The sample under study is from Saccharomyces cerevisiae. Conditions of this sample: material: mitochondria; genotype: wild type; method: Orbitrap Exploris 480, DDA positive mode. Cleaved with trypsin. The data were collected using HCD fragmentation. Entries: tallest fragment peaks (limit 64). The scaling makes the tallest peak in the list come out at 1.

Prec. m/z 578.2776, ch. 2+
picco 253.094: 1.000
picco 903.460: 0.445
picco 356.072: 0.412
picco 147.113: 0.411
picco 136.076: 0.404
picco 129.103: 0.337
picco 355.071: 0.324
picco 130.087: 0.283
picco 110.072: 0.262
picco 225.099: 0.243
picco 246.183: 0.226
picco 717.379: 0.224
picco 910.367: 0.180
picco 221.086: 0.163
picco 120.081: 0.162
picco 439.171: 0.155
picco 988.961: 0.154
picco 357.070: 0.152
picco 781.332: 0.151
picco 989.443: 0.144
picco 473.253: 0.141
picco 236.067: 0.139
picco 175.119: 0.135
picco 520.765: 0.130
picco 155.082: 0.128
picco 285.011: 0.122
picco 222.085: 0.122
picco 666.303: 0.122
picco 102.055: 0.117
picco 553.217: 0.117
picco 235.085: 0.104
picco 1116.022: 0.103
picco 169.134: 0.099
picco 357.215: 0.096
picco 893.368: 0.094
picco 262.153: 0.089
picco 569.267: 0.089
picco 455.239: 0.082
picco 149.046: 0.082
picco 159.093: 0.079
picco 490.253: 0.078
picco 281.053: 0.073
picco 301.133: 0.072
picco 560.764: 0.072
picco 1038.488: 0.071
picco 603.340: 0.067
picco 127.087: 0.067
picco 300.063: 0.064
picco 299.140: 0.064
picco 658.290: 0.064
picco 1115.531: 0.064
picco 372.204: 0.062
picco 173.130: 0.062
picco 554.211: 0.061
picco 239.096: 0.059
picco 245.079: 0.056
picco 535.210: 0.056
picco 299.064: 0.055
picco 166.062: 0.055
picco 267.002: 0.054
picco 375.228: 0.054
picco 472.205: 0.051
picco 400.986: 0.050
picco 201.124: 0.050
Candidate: DHWNLDEVK
Posterior probability: 0.99
Elemental formula: C51H74N14O17
Theoretical neutral mass: 1154.5356 Da
Intensity explained: 55%
Bonds covered: 8 of 8
Protein: Obg-like ATPase homolog (YLF2, P38746)
Taxon: Saccharomyces cerevisiae
Precursor neutral mass: 1154.541 Da
Marked peaks:
y1 147.113
y2 246.183
y3 375.228
y4 490.253
y5 603.340
y6 717.379
y7 903.460
y8^2 520.765
b2 253.094
b3 439.171
b4 553.217
b5 666.303
b6 781.332
b7 910.367
y1-H2O 129.103
y1-NH3 130.087
y3-H2O 357.215
b2-H2O 235.085
b4-H2O 535.210
a2 225.099
prec-H2O^2 569.267
DE internal 245.079
WN internal 301.133
NLDE internal 472.205
Imm-E 102.055
Imm-H 110.072
Imm-W 159.093